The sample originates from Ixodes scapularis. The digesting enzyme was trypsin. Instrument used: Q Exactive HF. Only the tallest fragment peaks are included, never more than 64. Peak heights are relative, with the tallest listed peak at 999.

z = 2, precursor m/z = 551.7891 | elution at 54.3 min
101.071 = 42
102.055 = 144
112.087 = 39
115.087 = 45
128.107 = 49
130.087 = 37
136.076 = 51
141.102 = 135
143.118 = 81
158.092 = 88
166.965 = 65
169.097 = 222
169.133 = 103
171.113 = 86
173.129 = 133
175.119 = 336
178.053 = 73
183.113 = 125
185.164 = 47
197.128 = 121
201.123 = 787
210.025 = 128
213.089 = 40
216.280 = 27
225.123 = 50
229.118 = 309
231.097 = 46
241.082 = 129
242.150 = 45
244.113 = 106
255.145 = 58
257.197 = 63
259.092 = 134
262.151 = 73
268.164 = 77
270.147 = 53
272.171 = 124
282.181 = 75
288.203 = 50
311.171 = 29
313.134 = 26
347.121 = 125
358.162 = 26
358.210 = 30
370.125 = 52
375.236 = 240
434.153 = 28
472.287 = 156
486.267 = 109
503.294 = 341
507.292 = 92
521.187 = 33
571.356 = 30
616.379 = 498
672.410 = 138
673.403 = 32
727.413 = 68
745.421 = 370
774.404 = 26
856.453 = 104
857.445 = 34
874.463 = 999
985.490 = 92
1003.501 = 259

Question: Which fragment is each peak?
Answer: y1 = 175.119, y2 = 288.203, y3 = 375.236, y4 = 503.294, y5 = 616.379, y6 = 745.421, y7 = 874.463, y8 = 1003.501, b2 = 229.118, b3 = 358.162, y1-NH3 = 158.092, y3-NH3 = 358.210, y4-NH3 = 486.267, y6-H2O = 727.413, y7-H2O = 856.453, y7-NH3 = 857.445, y8-H2O = 985.490, a2 = 201.123, int. EE-CO = 231.097, int. EE-H2O = 241.082, int. IQ = 242.150, int. EE = 259.092, immonium Q = 101.071, immonium E = 102.055, immonium R-NH3 = 112.087

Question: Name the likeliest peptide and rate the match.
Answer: VEEEIQSLR [99%]